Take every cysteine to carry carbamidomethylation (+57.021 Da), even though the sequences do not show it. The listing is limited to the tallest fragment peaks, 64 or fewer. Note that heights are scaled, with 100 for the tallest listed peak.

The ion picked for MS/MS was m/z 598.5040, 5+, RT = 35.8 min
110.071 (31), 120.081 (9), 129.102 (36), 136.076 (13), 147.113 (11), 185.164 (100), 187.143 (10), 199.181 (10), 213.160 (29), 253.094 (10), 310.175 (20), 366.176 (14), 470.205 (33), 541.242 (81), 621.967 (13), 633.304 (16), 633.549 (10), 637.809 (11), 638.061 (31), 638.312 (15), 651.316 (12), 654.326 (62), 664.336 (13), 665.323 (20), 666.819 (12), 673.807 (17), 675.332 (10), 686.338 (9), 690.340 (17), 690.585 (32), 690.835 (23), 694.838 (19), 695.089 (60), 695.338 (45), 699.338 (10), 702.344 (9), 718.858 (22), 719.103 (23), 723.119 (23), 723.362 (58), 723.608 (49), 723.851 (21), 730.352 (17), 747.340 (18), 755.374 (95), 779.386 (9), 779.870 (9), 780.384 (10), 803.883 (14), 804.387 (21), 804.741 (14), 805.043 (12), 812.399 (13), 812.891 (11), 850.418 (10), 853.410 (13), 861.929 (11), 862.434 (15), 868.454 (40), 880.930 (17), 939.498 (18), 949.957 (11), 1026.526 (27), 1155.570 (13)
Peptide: VLLDHGAGINTHSNEFKESALTLACYK
Est. probability: 99%
Next best: n/a
PTMs: only the fixed ones; Molecular formula: C131H206N36O42S; Monoisotopic mass: 2987.4811 Da; Precursor mass error: +0.8 ppm; Share of listed intensity explained: 48%; Bond coverage: 16 of 26; Precursor neutral mass: 2987.484 Da; Order taken from the database: V1-L2, L3-H5, G6-T11, S13-N14, E15-F16
Peaks accounted for:
ion	m/z
a2	185.164
y6	755.374
y4	541.242
y5	654.326
y7	868.454
y1-H2O	129.102
y3	470.205
immonium H	110.071
b2	213.160
y9	1026.526
y22 3+	804.387
y2	310.175
y8	939.498
y15 2+	880.930
y16 3+	633.304
internal-LDH	366.176
b16 2+	853.410
y10	1155.570
immonium Y	136.076
y1	147.113
internal-DH	253.094
y13 2+	780.384
immonium F	120.081

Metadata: The sample: run type: standard; material: synthetic tryptic peptide pool. Which instrument and fragmentation? Orbitrap Fusion ETD and HCD. These are synthetic peptides, not a digest.